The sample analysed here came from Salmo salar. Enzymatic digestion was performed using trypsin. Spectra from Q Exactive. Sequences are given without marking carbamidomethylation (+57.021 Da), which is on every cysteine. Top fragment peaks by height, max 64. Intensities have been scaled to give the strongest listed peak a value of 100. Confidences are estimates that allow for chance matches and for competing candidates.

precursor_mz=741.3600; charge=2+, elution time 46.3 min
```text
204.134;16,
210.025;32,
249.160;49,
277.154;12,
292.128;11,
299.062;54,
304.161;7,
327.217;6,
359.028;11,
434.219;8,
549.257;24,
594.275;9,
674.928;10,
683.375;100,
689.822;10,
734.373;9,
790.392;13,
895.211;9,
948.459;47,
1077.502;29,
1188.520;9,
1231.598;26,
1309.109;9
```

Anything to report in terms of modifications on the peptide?
None.

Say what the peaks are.
204.134 y2, 434.219 y4, 790.392 y7, 948.459 y9, 1077.502 y10, 277.154 b2, 594.275 y11-H2O 2+, 249.160 a2, 292.128 int. YQ

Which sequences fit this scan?
LYQESALQDTEGK (prob. 99%)

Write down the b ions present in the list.
b2.

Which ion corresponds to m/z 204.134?
Assignment for m/z 204.134: y2, i.e. the last 2 residues (GK), charge 1+.